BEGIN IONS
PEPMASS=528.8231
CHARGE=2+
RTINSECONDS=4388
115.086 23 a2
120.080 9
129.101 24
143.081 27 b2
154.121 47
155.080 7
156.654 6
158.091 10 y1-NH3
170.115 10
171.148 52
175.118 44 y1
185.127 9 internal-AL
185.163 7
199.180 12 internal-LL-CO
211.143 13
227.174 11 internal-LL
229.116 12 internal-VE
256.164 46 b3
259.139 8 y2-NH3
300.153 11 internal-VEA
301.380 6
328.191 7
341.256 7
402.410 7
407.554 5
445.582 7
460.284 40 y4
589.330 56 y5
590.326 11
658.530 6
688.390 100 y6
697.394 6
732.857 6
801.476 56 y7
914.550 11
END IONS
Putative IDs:
1. AALLVEALTR 99%
Formula: C47H85N13O14
Theoretical neutral mass: 1055.6339 Da
Precursor mass error: -2.1 ppm
Cleavages seen: 6 of 9
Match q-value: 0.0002
Species: Streptomyces coelicolor
Measured neutral mass: 1055.632 Da

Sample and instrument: The specimen is from Streptomyces coelicolor A3(2). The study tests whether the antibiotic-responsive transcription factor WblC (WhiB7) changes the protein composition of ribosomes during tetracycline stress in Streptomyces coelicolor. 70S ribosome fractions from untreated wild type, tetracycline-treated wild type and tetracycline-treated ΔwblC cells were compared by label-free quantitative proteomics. Conditions of this sample: strain: A3(2); material: 70S ribosome fraction; genotype: wild type; treatment: untreated. Proteolytic enzyme: trypsin. The measurements used Q Exactive as the mass spectrometer and HCD for fragmentation.